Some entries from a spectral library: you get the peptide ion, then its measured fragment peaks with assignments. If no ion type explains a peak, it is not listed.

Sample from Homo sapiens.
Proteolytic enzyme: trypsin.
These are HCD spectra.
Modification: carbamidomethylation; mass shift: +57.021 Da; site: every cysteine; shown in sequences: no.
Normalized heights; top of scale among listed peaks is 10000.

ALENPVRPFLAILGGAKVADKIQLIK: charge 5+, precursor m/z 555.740
129.102 <3276> [y1-H2O];
147.114 <418> [y1];
157.134 <10000> [a2];
185.128 <3960> [b2];
215.140 <485> [internal LE-CO];
226.082 <1935> [internal EN-H2O];
243.135 <522> [internal LE];
244.090 <617> [internal EN];
245.129 <554> [internal PF];
353.230 <633> [internal PVR];
373.282 <563> [y3];
485.308 <2881> [y14^3];
501.332 <785> [y4];
512.779 <602> [b9^2];
642.405 <753> [y12^2];
670.915 <8462> [y13^2];
710.436 <777> [internal PVRPFL];
727.458 <7959> [y14^2];
742.521 <763> [y6];
783.158 <3867> [y22^3];
928.583 <2238> [y8];
1027.648 <1072> [y9]
Estimated probability: 99%

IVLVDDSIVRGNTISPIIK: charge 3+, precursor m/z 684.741
129.103 <1123> [y1-H2O];
147.113 <1064> [y1];
173.129 <1257> [internal SI-CO];
183.149 <1681> [internal PI-CO];
185.165 <10000> [a2];
201.124 <1289> [internal SI];
211.144 <2021> [internal PI];
213.160 <7310> [b2];
215.140 <709> [internal TI];
216.098 <1431> [internal NT];
260.197 <1844> [y2];
326.243 <1381> [b3];
470.332 <1450> [y4];
557.370 <882> [y5];
699.432 <1418> [y13^2];
756.942 <1111> [y14^2];
757.442 <1294> [y14^2 isotope];
814.455 <4844> [y15^2];
863.989 <4531> [y16^2];
920.532 <8311> [y17^2];
970.060 <922> [y18^2];
970.568 <1232> [y18^2 isotope]
Estimated probability: 99%

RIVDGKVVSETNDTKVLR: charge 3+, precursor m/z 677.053
102.055 <2814> [immonium E];
159.113 <1864> [internal VS-CO];
171.149 <7107> [internal VV-CO];
175.119 <8327> [y1];
187.107 <2478> [internal VS];
199.144 <2668> [internal VV];
216.098 <2466> [internal TN];
288.201 <2782> [y2];
369.263 <1619> [b3];
375.733 <10000> [b7-H2O^2];
384.740 <8800> [b7^2];
387.272 <2078> [y3];
434.274 <1745> [b8^2];
465.251 <5043> [y8-NH3^2];
484.287 <7210> [b4];
541.309 <2242> [b5];
616.410 <6369> [y5];
669.403 <6144> [b6];
671.040 <2230> [prec-H2O^3];
671.380 <5845> [prec-NH3^3];
731.443 <1611> [y6];
768.471 <2429> [b7];
845.479 <7719> [y7];
929.517 <2512> [y8-NH3];
946.531 <9037> [y8];
1075.565 <4708> [y9];
1162.611 <9700> [y10];
1261.683 <4325> [y11]
Estimated probability: 99%